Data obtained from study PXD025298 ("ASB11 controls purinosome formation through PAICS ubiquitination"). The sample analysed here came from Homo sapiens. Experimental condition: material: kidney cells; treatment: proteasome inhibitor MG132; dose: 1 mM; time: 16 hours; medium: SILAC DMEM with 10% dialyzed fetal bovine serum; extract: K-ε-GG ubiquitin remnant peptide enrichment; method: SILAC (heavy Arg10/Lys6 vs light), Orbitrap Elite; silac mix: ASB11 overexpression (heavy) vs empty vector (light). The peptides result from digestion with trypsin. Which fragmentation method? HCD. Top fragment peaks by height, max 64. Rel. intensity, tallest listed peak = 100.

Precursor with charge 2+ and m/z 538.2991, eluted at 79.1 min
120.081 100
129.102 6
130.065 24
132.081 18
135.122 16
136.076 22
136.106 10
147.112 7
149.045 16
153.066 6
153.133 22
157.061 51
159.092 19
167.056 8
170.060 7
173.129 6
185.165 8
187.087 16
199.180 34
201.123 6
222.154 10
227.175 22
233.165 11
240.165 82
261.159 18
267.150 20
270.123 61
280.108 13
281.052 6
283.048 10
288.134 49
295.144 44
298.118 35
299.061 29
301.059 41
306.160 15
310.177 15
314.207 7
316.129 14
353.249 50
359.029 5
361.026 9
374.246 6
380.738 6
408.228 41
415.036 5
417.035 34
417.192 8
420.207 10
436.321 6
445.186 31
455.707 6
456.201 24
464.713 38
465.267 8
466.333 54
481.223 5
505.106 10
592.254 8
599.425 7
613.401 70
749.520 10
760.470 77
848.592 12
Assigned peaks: 120.081 = F immonium | 135.122 = y1-H2O | 136.106 = y1-NH3 | 153.133 = y1 | 159.092 = W immonium | 173.129 = internal-IS-CO | 199.180 = internal-LI-CO | 201.123 = internal-IS | 222.154 = y2-H2O | 227.175 = internal-LI | 233.165 = internal-FL-CO | 240.165 = y2 | 261.159 = internal-FL | 267.150 = internal-FF-CO | 288.134 = a2 | 295.144 = internal-FF | 298.118 = b2-H2O | 314.207 = internal-LIS | 316.129 = b2 | 353.249 = y3 | 374.246 = internal-FLI | 380.738 = y6^2+ | 408.228 = internal-FFL | 445.186 = b3-H2O | 465.267 = y7-NH3^2+ | 466.333 = y4 | 481.223 = internal-WFF | 592.254 = b4-H2O | 613.401 = y5 | 760.470 = y6
Sequence: EWFFLISK(+6), probability 0.50; alternatively EWFFLLSK(+6), probability 0.50